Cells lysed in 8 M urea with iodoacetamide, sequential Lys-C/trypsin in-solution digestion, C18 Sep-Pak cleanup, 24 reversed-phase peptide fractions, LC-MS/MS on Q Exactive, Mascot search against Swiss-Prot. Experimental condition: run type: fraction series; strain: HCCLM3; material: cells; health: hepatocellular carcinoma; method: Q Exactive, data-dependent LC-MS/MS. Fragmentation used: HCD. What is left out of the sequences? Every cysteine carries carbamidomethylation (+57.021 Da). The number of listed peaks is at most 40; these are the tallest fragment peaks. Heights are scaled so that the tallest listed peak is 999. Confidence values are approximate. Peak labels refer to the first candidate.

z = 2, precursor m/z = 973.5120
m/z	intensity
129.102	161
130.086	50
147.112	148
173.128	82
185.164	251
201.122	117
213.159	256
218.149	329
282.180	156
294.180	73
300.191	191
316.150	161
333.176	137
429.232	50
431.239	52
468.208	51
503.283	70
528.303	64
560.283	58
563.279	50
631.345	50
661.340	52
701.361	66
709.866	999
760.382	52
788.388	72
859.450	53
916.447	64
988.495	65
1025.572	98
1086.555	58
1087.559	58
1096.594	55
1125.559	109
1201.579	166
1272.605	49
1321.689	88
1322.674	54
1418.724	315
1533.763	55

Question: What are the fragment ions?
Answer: {"147.112": "y1 +K", "218.149": "y2 +A", "333.176": "y3 +D", "503.283": "y5 +GI", "631.345": "y6 +Q", "760.382": "y7 +E", "859.450": "y8 +V", "988.495": "y9 +E", "1125.559": "y10 +H", "563.279": "y10(2+)", "661.340": "y12(2+) +PV", "1418.724": "y13 +P", "709.866": "y13(2+)", "1533.763": "y14 +D", "213.159": "b2 +VL", "300.191": "b3 +S", "528.303": "b5 +ID", "129.102": "y1-H2O", "130.086": "y1-NH3", "201.122": "y2-NH3", "316.150": "y3-NH3", "429.232": "y4-NH3", "282.180": "b3-H2O", "185.164": "a2", "294.180": "internal-PPV", "431.239": "internal-PPVH", "560.283": "internal-PPVHE"}

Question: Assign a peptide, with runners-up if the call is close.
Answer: {"VLSIDPPVHEVEQGIDAK": "99%"}